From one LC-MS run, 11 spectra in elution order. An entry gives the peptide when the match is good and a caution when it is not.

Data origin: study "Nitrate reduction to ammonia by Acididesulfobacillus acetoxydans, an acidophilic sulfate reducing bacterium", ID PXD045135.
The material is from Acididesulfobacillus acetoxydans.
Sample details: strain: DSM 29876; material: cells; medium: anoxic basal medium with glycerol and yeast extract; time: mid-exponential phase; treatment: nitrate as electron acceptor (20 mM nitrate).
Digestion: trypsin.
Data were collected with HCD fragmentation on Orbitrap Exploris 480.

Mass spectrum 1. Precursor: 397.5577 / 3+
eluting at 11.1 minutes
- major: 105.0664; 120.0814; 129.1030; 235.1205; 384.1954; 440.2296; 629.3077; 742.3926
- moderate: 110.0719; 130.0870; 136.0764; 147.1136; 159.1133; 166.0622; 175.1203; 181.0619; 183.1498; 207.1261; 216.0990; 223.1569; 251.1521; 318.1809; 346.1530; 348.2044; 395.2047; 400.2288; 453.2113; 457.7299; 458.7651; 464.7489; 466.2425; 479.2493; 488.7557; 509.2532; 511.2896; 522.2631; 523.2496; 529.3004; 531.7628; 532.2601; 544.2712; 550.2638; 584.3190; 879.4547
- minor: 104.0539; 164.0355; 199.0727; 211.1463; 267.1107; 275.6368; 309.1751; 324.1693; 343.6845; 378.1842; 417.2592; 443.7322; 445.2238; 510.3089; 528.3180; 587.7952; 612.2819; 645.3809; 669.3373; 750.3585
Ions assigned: y(1) +K = 147.1136, y(3)++ +GL = 159.1133, y(5) +QT[Dehydrated] = 528.3180, b(3) +SVH = 324.1693, b(4) +E = 453.2113, b(5) +P = 550.2638, b(5)++ = 275.6368, b(9)++ = 466.2425, y(1)-H2O = 129.1030, y(1)-NH3 = 130.0870, y(5)-H2O = 510.3089, y(5)-NH3 = 511.2896, b(5)-H2O = 532.2601, b(9)-NH3++ = 457.7299, imm H = 110.0719
Best candidate: SVHEPLQT[Dehydrated]GLK [85%]; or none of these [15%]
Monoisotopic mass: 1189.6455 Da; Stretches of unproven order: S1-H3, Q7-T8

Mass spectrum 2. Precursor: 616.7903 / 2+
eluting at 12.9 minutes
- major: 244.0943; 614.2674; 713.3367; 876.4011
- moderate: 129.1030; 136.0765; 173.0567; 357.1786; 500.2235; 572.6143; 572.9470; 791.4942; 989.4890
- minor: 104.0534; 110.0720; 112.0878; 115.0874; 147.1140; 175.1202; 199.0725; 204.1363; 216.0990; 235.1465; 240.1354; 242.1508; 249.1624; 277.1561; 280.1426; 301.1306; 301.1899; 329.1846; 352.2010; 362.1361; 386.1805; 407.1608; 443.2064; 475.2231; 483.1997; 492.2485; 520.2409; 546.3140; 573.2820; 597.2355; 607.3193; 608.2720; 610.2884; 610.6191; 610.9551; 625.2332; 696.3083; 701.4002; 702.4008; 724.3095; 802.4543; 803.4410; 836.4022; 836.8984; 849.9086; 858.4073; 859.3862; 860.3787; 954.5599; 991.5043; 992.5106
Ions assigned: y(1) +R = 175.1202, y(4) +GN[Ammonia-loss]G = 386.1805, y(5) +N = 500.2235, y(6) +N = 614.2674, y(7) +V = 713.3367, y(8) +Y = 876.4011, y(9) +L = 989.4890, b(2) +DG = 173.0567, b(3) +A = 244.0943, b(4) +L = 357.1786, b(5) +Y = 520.2409, y(5)-NH3 = 483.1997, y(6)-NH3 = 597.2355, y(7)-NH3 = 696.3083, a(3) = 216.0990, a(4) = 329.1846, a(5) = 492.2485, precursor-NH3++ = 608.2720, int GAL = 242.1508, int LY-CO = 249.1624, int LY = 277.1561, imm R-NH3 = 112.0878, imm Y = 136.0765
Best candidate: DGALYVNNGN[Ammonia-loss]GR [65%]; or DGALYVNN[Ammonia-loss]GNGR [5%]; or none of these [30%]
These differ only in where the modification sits.

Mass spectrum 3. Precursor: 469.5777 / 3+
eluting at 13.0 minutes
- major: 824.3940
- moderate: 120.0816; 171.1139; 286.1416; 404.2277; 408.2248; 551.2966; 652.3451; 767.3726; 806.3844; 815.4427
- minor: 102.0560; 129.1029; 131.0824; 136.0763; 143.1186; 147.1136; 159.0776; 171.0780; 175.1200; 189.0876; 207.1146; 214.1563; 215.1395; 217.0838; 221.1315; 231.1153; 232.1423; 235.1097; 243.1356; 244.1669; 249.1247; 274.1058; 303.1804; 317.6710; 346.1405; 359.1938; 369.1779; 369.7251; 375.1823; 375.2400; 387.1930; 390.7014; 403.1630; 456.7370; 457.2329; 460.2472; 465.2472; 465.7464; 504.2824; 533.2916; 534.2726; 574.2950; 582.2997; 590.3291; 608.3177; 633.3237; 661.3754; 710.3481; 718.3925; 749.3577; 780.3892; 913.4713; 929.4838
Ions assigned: y(1) +R = 175.1200, y(7) = 718.3925, y(8) +P = 815.4427, y(8)++ = 408.2248, y(9) +N = 929.4838, y(9)++ = 465.2472, y(11)++ +SF = 582.2997, b(2) +LE = 243.1356, y(9)-NH3++ = 456.7370, a(2) = 215.1395, imm E = 102.0560, imm F = 120.0816, y(9)++ isotope = 465.7464
Best candidate: LESFNPGGSVKDR with an M+1 precursor [90%]
Monoisotopic mass: 1404.6997 Da; Stretches of unproven order: L1-E2, S3-F4, G7-D12

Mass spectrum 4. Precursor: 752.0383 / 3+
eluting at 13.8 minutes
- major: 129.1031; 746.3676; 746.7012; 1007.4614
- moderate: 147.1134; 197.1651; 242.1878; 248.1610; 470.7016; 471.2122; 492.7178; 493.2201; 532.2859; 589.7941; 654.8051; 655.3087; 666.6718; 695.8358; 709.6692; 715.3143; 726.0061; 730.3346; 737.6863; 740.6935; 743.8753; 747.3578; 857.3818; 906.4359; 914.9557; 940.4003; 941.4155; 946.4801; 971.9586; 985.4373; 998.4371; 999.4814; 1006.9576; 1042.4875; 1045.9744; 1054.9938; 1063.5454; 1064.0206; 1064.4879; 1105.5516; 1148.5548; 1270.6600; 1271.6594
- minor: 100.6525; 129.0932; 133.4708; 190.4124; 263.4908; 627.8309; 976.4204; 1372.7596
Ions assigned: y(1) +K = 147.1134, y(2) +T = 248.1610, y(10) = 946.4801, y(12) +SD = 1148.5548, y(14)++ +NK = 695.8358, y(17)++ +VAD[Cation:Ca] = 857.3818, y(20)++ +ALD = 1006.9576, b(2) +KL = 242.1878, b(12)++ = 654.8051, y(1)-H2O = 129.1031, y(20)-NH3++ = 998.4371, y(21)-NH3++ = 1054.9938, b(21)-NH3++ = 1045.9744, precursor-NH3+++ = 746.3676, b(12)++ isotope = 655.3087, precursor-NH3+++ isotope = 746.7012
Best candidate: KLALDVADNKSDPGEATTAATK plus a calcium ion in place of two protons (+37.947 Da), site not determined [40%]; or none of these [60%]

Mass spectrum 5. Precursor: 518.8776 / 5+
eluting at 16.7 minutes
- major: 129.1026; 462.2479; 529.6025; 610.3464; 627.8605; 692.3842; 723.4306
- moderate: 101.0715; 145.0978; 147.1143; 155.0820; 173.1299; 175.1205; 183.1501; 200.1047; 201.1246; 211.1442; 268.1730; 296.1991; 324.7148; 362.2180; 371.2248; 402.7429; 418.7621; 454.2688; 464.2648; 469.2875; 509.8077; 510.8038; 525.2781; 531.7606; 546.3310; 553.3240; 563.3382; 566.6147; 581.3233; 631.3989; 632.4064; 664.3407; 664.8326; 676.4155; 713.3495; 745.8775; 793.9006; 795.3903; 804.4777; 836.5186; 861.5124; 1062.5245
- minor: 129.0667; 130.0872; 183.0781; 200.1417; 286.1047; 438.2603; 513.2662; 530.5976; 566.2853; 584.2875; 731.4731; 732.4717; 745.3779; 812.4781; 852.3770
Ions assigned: y(1) +K = 147.1143, y(7) = 852.3770, y(9) +PI = 1062.5245, y(9)++ = 531.7606, y(14)++ = 745.3779, y(15)++ +P = 793.9006, y(15)+++ = 529.6025, b(5) = 464.2648, b(6) +V = 563.3382, b(7) +L = 676.4155, b(8) +Q = 804.4777, b(8)++ = 402.7429, b(9)++ +A = 438.2603, y(1)-H2O = 129.1026, y(1)-NH3 = 130.0872, int PGANGK = 525.2781, imm Q = 101.0715, y(14)++ isotope = 745.8775
Best candidate: GGVHLVLQAQPGANGKPITKDDMDK with an M+1 precursor [85%]; or none of these [15%]
Monoisotopic mass: 2588.3381 Da; Stretches of unproven order: G1-L5, G12-K16, P17-I18, T19-D24

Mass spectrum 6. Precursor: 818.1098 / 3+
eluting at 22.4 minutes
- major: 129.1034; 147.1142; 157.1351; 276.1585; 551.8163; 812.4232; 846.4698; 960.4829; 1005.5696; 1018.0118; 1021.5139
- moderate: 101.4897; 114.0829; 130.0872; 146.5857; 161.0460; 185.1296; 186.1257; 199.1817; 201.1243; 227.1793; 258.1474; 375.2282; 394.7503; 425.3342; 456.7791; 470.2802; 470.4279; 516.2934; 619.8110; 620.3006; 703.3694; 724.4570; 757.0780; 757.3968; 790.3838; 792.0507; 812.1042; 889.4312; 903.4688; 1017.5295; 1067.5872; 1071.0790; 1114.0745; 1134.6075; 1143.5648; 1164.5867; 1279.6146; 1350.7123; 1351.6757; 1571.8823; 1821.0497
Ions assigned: y(1) +K = 147.1142, y(2) +E = 276.1585, y(3) +V = 375.2282, y(8) = 846.4698, y(10)++ +GK = 516.2934, y(11)++ +A = 551.8163, y(19)++ = 1005.5696, y(21)++ +EE = 1134.6075, b(2) +AL = 185.1296, b(12) = 1350.7123, y(1)-H2O = 129.1034, y(1)-NH3 = 130.0872, y(2)-H2O = 258.1474, a(2) = 157.1351, precursor-H2O+++ = 812.1042
Best candidate: ALEEPLRQIANN[Deamidated]AGKEGSVVVEK [65%]; or ALEEPLRQIAN[Deamidated]NAGKEGSVVVEK [15%]; or ALEEPLRQ[Deamidated]IANNAGKEGSVVVEK [5%]
These differ only in where the modification sits.

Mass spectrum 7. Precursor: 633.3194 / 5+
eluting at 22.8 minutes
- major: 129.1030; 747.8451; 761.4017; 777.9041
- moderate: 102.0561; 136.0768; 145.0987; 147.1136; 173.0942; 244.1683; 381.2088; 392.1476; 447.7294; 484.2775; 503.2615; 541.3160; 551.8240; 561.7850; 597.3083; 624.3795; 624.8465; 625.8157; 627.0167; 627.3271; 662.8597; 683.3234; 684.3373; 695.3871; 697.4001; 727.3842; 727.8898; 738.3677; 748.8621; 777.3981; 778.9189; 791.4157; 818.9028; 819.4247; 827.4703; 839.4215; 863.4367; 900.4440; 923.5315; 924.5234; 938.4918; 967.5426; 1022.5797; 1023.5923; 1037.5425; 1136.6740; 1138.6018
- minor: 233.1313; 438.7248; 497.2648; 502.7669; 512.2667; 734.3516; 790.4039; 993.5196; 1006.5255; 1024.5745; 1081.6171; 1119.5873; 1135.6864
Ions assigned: y(1) +K = 147.1136, y(8) = 967.5426, y(8)++ = 484.2775, y(12)++ = 662.8597, y(13)++ +E = 727.3842, y(14)++ +T = 777.9041, y(22)+++ = 790.4039, b(8)++ = 447.7294, b(9) +V = 993.5196, b(9)++ = 497.2648, b(10)++ +E = 561.7850, b(11)++ +A = 597.3083, b(12)++ +G = 625.8157, b(13)++ +D = 683.3234, b(14)++ +E = 747.8451, y(1)-H2O = 129.1030, b(8)-H2O++ = 438.7248, imm E = 102.0561, y(13)++ isotope = 727.8898
Best candidate: LRVHDGDTVEAGDELTEGSVNPHDMLKVK with an M+1 precursor [90%]
Monoisotopic mass: 3160.5459 Da; Stretches of unproven order: L1-D7, G18-N21, P22-V28

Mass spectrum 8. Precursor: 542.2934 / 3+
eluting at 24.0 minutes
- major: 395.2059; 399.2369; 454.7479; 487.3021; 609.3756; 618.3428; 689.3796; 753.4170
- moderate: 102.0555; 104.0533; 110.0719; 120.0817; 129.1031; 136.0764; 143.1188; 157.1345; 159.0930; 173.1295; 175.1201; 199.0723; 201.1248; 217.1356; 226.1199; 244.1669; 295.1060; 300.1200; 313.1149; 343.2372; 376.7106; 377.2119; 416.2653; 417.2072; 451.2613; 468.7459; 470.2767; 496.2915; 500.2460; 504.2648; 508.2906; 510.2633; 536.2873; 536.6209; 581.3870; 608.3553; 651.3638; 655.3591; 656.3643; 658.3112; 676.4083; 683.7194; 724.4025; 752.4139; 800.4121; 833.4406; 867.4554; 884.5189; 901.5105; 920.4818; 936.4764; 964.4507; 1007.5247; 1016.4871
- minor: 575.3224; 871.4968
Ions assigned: y(1) +R = 175.1201, y(3) +QI = 416.2653, y(4) +A = 487.3021, y(5) +M = 618.3428, y(6) +A = 689.3796, y(7) +E[Dehydrated] = 800.4121, y(9) +DT = 1016.4871, b(3) +RIE = 399.2369, b(4) +P = 496.2915, b(5) +L = 609.3756, b(6) +D = 724.4025, b(8) +TE[Dehydrated] = 936.4764, b(8)++ = 468.7459, b(9) +A = 1007.5247, b(9)++ = 504.2648, y(4)-NH3 = 470.2767, precursor-H2O+++ = 536.2873, precursor-NH3+++ = 536.6209, imm E = 102.0555, imm M = 104.0533
Best candidate: RIEPLDTE[Dehydrated]AMAQIR [55%]; or RIEPLDT[Dehydrated]EAMAQIR [30%]
These differ only in where the modification sits.

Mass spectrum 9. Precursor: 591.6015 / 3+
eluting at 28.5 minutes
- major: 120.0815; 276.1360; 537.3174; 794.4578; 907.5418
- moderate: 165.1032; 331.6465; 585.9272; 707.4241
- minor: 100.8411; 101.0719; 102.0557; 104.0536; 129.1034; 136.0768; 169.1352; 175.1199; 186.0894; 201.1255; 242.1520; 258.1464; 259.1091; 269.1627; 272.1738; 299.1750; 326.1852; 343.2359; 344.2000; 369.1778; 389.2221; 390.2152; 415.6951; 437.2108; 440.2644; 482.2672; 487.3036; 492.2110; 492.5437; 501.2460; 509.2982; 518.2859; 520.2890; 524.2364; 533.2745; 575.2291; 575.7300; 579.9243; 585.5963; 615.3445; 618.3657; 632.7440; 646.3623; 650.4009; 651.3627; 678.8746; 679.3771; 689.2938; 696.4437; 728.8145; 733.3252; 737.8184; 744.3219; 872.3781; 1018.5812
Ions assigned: y(1) +R = 175.1199, y(3) +MM = 437.2108, y(4) +S = 524.2364, y(6) +GY = 744.3219, y(8) +GA = 872.3781, y(12)++ = 632.7440, y(13)++ +L = 689.2938, y(14)++ +P = 737.8184, y(14)+++ = 492.2110, b(2) +QG = 186.0894, b(3) +L = 299.1750, b(7) = 733.3252, y(14)-H2O++ = 728.8145, a(1) = 101.0719, precursor-H2O+++ = 585.5963, precursor-NH3+++ = 585.9272, imm M = 104.0536, imm Y = 136.0768, y(14)+++ isotope = 492.5437
Best candidate: QGLPLDAPAGAGYSMMR and a calcium ion in place of two protons (+37.947 Da), position not fixed by the fragments [40%]; or none of these [60%]

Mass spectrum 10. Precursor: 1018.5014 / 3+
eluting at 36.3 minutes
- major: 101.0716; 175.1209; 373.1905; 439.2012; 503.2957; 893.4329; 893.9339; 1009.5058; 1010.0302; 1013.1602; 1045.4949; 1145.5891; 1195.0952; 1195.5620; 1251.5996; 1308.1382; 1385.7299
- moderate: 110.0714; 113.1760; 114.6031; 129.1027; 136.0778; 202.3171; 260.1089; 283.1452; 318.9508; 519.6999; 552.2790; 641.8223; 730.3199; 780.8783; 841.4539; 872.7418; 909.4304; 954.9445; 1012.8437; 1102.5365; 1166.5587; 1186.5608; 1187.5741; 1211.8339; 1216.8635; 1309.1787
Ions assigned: y(1) +R = 175.1209, y(4) +TVQ = 503.2957, y(10) = 1145.5891, y(11)++ +H = 641.8223, y(16)++ = 893.4329, y(20)++ = 1102.5365, y(21)++ +Q = 1166.5587, y(23)++ +LG = 1251.5996, y(24)++ +I = 1308.1382, b(3) +YFQ = 439.2012, b(4) +I = 552.2790, b(17)++ = 954.9445, y(22)-NH3++ = 1186.5608, a(2) = 283.1452, imm Q = 101.0716, imm H = 110.0714, imm Y = 136.0778, y(16)++ isotope = 893.9339
Best candidate: YFQILGQDAPIPEGGYHGEDLLDTVQR and a sodium ion in place of a proton (+21.982 Da), position not fixed by the fragments [40%]; or none of these [60%]

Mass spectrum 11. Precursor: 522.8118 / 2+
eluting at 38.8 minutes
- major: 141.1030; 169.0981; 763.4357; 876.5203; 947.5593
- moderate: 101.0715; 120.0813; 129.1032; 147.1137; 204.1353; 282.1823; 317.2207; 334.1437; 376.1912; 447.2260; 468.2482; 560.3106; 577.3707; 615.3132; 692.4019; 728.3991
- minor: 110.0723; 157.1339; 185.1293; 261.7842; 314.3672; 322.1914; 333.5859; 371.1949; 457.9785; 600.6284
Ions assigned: y(1) +K = 147.1137, y(2) +G = 204.1353, y(3) +L = 317.2207, y(5) +FL = 577.3707, y(6) +D = 692.4019, y(7) +A = 763.4357, y(8) +I = 876.5203, y(9) +A = 947.5593, b(2) +PA = 169.0981, b(3) +I = 282.1823, b(5) +AD = 468.2482, b(6) +F = 615.3132, b(7) +L = 728.3991, y(1)-H2O = 129.1032, a(2) = 141.1030, int AI-CO = 157.1339, int AI = 185.1293, int ADF = 334.1437, int AIAD = 371.1949, int DFL = 376.1912, int IADF = 447.2260, imm F = 120.0813
Best candidate: PAIADFLLGK [99%]
Monoisotopic mass: 1043.6015 Da; Termini: one end was not made by the enzyme; Stretches of unproven order: none